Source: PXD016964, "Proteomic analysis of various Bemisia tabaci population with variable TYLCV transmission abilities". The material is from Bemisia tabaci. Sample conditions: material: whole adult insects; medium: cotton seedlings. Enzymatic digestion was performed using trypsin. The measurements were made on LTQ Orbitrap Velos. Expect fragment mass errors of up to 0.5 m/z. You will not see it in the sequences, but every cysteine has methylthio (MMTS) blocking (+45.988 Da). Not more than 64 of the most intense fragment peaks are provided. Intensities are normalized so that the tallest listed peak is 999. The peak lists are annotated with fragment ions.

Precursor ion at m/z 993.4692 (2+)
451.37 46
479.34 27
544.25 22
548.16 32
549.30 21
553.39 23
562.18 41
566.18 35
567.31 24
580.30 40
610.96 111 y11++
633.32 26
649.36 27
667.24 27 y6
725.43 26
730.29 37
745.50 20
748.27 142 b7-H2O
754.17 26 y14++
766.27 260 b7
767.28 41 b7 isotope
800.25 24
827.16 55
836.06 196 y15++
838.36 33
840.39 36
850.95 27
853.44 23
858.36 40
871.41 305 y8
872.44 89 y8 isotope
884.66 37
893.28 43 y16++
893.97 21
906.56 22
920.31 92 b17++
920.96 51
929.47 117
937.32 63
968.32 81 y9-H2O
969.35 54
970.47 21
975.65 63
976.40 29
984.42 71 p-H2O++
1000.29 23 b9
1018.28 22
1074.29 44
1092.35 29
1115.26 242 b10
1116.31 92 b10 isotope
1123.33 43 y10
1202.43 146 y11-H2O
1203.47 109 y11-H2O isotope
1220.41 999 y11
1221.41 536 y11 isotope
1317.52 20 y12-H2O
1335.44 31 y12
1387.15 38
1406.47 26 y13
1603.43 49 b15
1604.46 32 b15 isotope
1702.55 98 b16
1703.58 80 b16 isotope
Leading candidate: TVDYTADPHN(deam)GFNAVVHK - 98%
Elemental formula: C88H128N24O29
Calculated mass: 1984.9279 Da
Precursor mass error: -2.0 ppm
Bonds covered: 13 of 17
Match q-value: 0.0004
Measured neutral mass: 1984.924 Da
Residues whose order the peaks leave open: T1-V2, G11-F12, N13-V15